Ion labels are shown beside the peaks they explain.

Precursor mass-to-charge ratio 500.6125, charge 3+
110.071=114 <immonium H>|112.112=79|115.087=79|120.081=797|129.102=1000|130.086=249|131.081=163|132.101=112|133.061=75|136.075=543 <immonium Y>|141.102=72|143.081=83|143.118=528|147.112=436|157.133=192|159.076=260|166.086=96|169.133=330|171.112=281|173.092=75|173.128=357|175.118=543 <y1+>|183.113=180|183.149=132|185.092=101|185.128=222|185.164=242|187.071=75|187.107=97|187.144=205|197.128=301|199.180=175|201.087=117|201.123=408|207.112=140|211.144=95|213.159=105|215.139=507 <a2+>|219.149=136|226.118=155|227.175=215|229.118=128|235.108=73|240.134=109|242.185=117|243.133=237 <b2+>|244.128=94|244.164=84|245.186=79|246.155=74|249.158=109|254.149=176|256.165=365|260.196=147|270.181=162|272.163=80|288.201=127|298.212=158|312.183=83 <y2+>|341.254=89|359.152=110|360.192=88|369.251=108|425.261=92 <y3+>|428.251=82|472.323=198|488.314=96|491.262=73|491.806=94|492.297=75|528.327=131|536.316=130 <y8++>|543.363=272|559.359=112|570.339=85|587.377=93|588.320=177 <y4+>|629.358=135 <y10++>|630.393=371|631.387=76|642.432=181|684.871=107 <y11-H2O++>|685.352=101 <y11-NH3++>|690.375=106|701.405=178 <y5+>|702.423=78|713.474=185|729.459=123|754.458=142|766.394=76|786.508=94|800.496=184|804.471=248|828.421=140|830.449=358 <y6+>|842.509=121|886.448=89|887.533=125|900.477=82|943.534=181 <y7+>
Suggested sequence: LEADKIELYLHR (secure, 99%)
PTMs: none
Share of listed intensity explained: 19%
Bond coverage: 9 of 11
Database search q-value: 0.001
Likely interfering peptide: SAEAVAALLR [z=2] - b2+ 159.076, y2+ 288.201, b4+ 359.152, y4+ 472.323, y5+ 543.363, y6+ 642.432, y8+ 842.509

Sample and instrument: Digest: trypsin. These are HCD spectra acquired on Q Exactive Plus.